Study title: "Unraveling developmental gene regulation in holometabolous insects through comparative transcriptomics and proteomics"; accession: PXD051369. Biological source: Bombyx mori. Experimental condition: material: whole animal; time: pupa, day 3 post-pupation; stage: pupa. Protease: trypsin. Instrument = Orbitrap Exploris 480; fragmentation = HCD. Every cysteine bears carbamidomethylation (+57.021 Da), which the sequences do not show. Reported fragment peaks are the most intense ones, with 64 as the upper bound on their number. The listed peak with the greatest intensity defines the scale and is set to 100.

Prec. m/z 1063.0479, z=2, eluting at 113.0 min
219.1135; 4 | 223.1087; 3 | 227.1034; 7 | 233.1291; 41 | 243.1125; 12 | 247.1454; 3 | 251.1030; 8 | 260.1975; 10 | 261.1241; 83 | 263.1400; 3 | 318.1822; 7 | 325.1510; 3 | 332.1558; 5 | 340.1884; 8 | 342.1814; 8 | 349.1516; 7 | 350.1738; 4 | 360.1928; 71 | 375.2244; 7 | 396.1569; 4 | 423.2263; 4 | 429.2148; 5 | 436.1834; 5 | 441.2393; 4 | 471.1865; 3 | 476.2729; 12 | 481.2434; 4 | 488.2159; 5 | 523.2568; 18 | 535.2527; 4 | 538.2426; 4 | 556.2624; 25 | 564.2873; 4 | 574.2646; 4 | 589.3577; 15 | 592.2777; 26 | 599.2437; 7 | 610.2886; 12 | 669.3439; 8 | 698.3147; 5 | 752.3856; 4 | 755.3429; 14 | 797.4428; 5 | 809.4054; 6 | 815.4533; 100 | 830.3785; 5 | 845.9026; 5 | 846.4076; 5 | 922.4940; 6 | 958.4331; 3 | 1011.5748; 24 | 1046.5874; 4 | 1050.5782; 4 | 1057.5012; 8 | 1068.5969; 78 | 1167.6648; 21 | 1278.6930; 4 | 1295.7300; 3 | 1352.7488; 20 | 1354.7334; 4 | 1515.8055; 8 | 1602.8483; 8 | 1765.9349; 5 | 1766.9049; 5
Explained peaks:
int. YS-CO 223.1087
int. PE 227.1034
a2+ 233.1291
b2-H2O+ 243.1125
int. FV 247.1454
int. YS 251.1030
y2+ 260.1975
b2+ 261.1241
int. VY 263.1400
int. PEL 340.1884
b3-H2O+ 342.1814
int. YGQ 349.1516
int. VYS 350.1738
b3+ 360.1928
y3+ 375.2244
int. PVPE 423.2263
int. SYGQ 436.1834
int. PELT 441.2393
int. YSYG 471.1865
y4+ 476.2729
b4+ 523.2568
int. PELTD 556.2624
y5+ 589.3577
b5-H2O+ 592.2777
b5+ 610.2886
int. PELTDI 669.3439
b6-H2O+ 755.3429
y7-H2O+ 797.4428
y7+ 815.4533
b7+ 830.3785
b8+ 958.4331
y9+ 1011.5748
y10-H2O+ 1050.5782
b9+ 1057.5012
y10+ 1068.5969
y11+ 1167.6648
y12-NH3+ 1278.6930
y12+ 1295.7300
y13+ 1352.7488
y14+ 1515.8055
y15+ 1602.8483
Top hit: [Acetyl]-AFVYSYGQVGPVPELTDIK
Match confidence: highly likely
Error: +1.6 ppm; Explained intensity: 87%; Source protein: Ommochrome-binding protein-like (A0A8R2QZG2); Taxon: Bombyx mori